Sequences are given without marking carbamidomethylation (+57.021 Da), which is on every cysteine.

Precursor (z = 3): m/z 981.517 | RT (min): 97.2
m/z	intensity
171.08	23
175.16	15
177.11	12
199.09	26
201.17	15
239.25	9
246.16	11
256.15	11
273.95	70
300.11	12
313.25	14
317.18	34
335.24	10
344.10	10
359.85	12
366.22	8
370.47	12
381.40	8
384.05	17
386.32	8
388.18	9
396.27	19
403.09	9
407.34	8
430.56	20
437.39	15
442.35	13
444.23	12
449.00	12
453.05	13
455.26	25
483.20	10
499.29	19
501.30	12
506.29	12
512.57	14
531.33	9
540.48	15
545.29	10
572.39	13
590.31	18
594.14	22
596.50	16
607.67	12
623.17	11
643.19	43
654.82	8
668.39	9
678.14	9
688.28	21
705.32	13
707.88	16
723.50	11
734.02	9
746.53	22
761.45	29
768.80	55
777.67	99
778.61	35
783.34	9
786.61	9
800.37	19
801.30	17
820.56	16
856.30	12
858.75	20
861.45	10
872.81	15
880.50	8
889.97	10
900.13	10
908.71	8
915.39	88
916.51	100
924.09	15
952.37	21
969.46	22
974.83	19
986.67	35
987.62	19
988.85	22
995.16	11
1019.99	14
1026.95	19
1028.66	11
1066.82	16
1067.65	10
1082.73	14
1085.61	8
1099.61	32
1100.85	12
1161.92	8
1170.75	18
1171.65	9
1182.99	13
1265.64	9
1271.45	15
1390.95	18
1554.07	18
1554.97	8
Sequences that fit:
* DINTGGFIAGSSIGVPGTGAALAGNTAAALAAR [90%]
Mods: none | Chemical formula: C126H208N38O43 | Theoretical neutral mass: 2941.5257 Da | Share of listed intensity explained: 29% | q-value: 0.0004 | Taxon: Methylorubrum extorquens | Observed mass: 2941.529 Da
Peak annotations: 175.16 is y1, 201.17 is a2, 246.16 is y2, 317.18 is y3, 444.23 is b4, 483.20 is b5-H2O or y5-H2O, 501.30 is y5 or b5, 572.39 is y6, 643.19 is y7, 688.28 is b7-NH3, 705.32 is b7, 777.67 is y18^2+, 800.37 is b8-H2O, 915.39 is y10, 969.46 is y11-NH3, 986.67 is y11, 987.62 is y11 13C, 1099.61 is y12, 1170.75 is y13, 1171.65 is y13 13C

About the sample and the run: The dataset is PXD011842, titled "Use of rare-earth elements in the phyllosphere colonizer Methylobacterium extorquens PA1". The sample derives from Methylorubrum extorquens PA1. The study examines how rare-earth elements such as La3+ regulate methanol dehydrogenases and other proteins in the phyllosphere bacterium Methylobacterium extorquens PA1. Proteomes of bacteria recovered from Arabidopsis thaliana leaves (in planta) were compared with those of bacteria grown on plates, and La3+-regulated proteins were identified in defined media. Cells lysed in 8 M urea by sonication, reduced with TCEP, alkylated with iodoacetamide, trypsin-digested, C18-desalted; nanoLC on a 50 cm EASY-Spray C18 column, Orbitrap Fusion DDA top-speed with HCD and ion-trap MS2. Sample conditions: strain: PA1; material: bacterial cells. Digestion enzyme: trypsin. Acquired on Orbitrap Fusion with HCD. MS2 resolution: low (0.5 m/z tolerance).